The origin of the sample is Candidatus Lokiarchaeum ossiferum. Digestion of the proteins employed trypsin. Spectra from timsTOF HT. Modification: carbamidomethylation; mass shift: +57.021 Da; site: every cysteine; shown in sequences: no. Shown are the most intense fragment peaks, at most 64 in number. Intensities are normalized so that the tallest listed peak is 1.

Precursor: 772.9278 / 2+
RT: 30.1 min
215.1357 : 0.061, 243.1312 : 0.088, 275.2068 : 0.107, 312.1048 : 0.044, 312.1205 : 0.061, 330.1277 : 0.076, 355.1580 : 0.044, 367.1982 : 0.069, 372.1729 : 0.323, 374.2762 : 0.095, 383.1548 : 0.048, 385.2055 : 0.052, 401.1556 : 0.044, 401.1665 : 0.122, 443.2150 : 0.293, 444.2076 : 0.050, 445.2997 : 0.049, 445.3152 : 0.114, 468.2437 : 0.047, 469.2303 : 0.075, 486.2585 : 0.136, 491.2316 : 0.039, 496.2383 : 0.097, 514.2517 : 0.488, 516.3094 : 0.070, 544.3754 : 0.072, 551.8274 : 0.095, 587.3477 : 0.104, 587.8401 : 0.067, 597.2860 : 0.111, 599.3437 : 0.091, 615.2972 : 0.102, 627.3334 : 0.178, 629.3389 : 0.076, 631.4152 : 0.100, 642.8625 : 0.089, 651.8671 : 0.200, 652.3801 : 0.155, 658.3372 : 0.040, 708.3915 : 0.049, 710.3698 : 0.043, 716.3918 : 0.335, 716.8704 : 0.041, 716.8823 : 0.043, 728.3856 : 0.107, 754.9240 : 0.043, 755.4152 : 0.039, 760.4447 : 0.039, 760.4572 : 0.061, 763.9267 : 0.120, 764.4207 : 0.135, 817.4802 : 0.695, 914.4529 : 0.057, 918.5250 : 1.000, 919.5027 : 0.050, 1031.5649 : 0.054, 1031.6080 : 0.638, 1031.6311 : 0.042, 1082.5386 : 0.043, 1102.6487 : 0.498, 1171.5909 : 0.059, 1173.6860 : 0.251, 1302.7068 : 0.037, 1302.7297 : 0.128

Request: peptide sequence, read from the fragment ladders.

The neutral mass calculated from the precursor m/z 772.9278 and charge 2+ is 1543.841 Da.

y-ion ladder, read starting at the C-terminus, from H2O plus a proton (19.018):
y2 275.2068: +256.1890 = tentatively K + K
y3 374.2762: +99.0694 = V
y4 445.3152: +71.0390 = A
y6 631.4152: +186.1000 = possibly S + V
y7 760.4572: +129.0420 = E
y8 817.4802: +57.0230 = G
y9 918.5250: +101.0448 = T
y10 1031.6080: +113.0830 = L/I
y11 1102.6487: +71.0407 = A
y12 1173.6860: +71.0373 = A
y13 1302.7297: +129.0437 = E
From: last y ion; to: whole peptide (MH+); difference: 242.12 = possibly E + L/I, or K + N, or N + Q

b series, reading in from the N-terminus, initial value a proton (1.007):
b2 243.1312: +242.1239 = possibly E + L/I, or K + N
b3 372.1729: +129.0417 = E
b4 443.2150: +71.0421 = A
b5 514.2517: +71.0367 = A
b6 627.3334: +113.0817 = L/I
b7 728.3856: +101.0522 = T
b ion 914.4529: +186.0673 = possibly W, or A + D, or E + G
b ion 1171.5909: +257.1380 = possibly E + K, or R + T
Delta (MH+ - H2O - last b): 355.25 = a stretch of undetermined residues

These steps get as far as (242.1239 Da)EAALTGE(186.1000 Da)AV(256.1890 Da), leaving the gaps open. L stands for leucine or isoleucine, which have the same mass.

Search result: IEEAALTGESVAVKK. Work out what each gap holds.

Gap 242.1239 -> IE (242.127)
Gap 186.1000 -> SV (186.100)
Gap 256.1890 -> KK (256.190)
Its calculated mass is 1543.846 Da, and the precursor gives 1543.841.

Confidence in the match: 99%
Fragment assignments: a2 (215.1357); b2 (243.1312); y2 (275.2068); internal-EEA-H2O (312.1205); internal-EEA (330.1277); b3 (372.1729); y3 (374.2762); internal-EEAA (401.1665); b4 (443.2150); y4 (445.3152); a5 (486.2585); b5-H2O (496.2383); b5 (514.2517); y10^2 (516.3094); y11^2 (551.8274); y12^2 (587.3477); a6 (599.3437); b6 (627.3334); y6 (631.4152); y13-H2O^2 (642.8625); y13^2 (651.8671); b7-H2O (710.3698); y14^2 (716.3918); b7 (728.3856); y7 (760.4572); precursor-H2O^2 (763.9267); precursor-NH3^2 (764.4207); y8 (817.4802); b9 (914.4529); y9 (918.5250); y10 (1031.6080); b11-H2O (1082.5386); y11 (1102.6487); b12 (1171.5909); y12 (1173.6860); y13 (1302.7297)